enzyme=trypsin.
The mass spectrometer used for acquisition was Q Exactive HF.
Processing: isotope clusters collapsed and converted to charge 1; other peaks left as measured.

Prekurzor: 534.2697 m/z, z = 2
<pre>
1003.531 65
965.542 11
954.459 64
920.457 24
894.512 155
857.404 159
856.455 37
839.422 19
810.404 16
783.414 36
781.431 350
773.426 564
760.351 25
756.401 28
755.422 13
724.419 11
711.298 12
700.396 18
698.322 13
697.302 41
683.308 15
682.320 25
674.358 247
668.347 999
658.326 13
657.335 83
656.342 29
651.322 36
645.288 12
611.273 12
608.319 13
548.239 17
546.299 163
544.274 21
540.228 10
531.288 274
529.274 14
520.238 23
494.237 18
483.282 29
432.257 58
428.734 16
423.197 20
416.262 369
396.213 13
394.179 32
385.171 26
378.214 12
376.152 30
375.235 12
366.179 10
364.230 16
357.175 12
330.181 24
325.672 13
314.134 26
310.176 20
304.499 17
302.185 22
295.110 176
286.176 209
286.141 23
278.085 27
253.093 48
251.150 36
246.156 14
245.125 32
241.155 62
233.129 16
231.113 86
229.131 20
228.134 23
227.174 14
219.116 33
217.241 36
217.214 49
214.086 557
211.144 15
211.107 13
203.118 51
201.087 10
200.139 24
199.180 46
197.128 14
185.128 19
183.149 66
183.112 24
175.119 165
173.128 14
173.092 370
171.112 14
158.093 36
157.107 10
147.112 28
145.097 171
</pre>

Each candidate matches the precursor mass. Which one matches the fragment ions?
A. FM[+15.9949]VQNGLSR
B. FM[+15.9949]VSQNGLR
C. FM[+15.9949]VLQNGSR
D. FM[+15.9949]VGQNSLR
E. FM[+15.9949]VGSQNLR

The answer is A.

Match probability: 0.99
Peak identities:
157.107	y1-H2O
158.093	y1-NH3
175.119	y1
231.113	b2-CH4SO
245.125	y2-NH3
295.110	b2
330.181	b3-CH4SO
375.235	y3
378.214	y7-H2O(2+)
394.179	b3
432.257	y4
529.274	y5-NH3
546.299	y5
656.342	y6-H2O
657.335	y6-NH3
674.358	y6
755.422	y7-H2O
756.401	y7-NH3
773.426	y7
920.457	y8